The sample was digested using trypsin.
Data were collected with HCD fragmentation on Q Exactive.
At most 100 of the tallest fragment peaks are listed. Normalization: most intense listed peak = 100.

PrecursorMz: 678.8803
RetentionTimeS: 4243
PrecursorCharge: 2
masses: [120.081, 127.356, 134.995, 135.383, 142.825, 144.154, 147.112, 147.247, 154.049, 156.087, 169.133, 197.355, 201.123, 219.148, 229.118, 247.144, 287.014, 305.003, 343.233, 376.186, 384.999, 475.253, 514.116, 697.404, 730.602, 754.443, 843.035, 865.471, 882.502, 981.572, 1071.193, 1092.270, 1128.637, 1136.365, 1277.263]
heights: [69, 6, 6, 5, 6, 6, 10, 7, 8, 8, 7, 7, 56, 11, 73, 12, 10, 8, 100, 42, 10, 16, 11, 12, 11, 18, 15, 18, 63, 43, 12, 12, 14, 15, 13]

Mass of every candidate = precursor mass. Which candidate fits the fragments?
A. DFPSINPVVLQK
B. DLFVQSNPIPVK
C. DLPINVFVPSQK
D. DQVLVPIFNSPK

B - DLFVQSNPIPVK.

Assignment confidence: 0.99
Identified fragments: imm. F = 120.081, y1 = 147.112, a2 = 201.123, int. FV-CO = 219.148, b2 = 229.118, int. FV = 247.144, y3 = 343.233, b3 = 376.186, b4 = 475.253, y7 = 754.443, y8-NH3 = 865.471, y8 = 882.502, y9 = 981.572, y10 = 1128.637